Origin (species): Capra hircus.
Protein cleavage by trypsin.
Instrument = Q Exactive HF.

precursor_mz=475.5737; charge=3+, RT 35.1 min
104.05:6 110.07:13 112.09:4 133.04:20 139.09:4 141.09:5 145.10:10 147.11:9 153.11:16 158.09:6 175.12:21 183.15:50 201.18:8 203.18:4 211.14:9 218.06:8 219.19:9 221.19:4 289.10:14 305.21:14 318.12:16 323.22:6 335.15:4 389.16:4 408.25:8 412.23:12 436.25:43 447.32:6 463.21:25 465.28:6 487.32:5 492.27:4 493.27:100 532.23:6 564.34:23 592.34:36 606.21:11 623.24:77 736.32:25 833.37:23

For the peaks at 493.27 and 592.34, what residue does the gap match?
gap=99.07; residue=valine (V); residue mass=99.07

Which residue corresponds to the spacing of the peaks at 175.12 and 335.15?
The gap amounts to 160.03; the matching residue is cysteine (C) with carbamidomethylation at residue mass 160.03.

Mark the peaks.
| m/z | ion |
|---|---|
| 104.05 | M immonium |
| 112.09 | R-NH3 immonium |
| 133.04 | C(cam) immonium |
| 158.09 | y1-NH3 |
| 175.12 | y1 |
| 183.15 | int PI-CO |
| 211.14 | int PI |
| 218.06 | int C(cam)G |
| 289.10 | int C(cam)GA |
| 318.12 | y2-NH3 |
| 335.15 | y2 |
| 389.16 | y3-NH3 |
| 408.25 | a1 |
| 436.25 | b1 |
| 463.21 | y4 |
| 465.28 | a2 |
| 493.27 | b2 |
| 564.34 | a3 |
| 592.34 | b3 |
| 606.21 | y5-NH3 |
| 623.24 | y5 |
| 736.32 | y6 |
| 833.37 | y7 |

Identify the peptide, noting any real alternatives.
(itraq8)-MGVPIC(cam)GAC(cam)R
Est. probability: 0.99
Other contenders: -